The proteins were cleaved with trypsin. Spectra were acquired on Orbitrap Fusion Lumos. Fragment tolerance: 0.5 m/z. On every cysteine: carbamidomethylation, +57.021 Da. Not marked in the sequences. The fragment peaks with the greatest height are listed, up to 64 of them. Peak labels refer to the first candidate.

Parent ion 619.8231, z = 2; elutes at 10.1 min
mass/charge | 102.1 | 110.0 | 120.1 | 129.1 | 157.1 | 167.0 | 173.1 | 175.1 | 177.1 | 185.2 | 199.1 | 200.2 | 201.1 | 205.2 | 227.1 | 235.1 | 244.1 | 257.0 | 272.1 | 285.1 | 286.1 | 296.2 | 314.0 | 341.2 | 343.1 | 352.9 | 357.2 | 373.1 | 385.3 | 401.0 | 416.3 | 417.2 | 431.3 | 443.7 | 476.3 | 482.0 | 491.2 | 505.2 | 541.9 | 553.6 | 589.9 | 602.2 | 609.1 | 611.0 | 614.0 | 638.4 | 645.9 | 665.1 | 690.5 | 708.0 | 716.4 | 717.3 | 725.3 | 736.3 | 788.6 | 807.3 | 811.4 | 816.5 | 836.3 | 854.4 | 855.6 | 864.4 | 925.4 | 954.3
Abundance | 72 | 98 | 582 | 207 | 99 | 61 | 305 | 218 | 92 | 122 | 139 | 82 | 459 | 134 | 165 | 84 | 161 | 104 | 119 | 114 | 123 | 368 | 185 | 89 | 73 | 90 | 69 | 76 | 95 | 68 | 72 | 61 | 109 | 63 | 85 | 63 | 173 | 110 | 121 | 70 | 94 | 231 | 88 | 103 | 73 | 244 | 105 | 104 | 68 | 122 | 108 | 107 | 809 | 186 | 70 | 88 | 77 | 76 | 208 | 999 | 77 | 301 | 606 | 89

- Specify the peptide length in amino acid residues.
  A total of 11 residues.

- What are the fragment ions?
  {"175.1": "y1+ +R", "491.2": "y4+ +TNT", "638.4": "y5+ +F", "725.3": "y6+ +S", "854.4": "y7+ +E", "925.4": "y8+ +A", "201.1": "b2+ +LS", "385.3": "b4+ +LA", "157.1": "y1-H2O+", "373.1": "y3-NH3+", "836.3": "y7-H2O+", "296.2": "b3-H2O+", "173.1": "a2+", "357.2": "a4+", "611.0": "prec-H2O++", "120.1": "imm F", "855.6": "y7+ 13C"}

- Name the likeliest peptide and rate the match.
  LSLAESFTNTR (99%)

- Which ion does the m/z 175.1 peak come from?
  m/z 175.1 represents y1+, namely the last residue (R), charge 1+.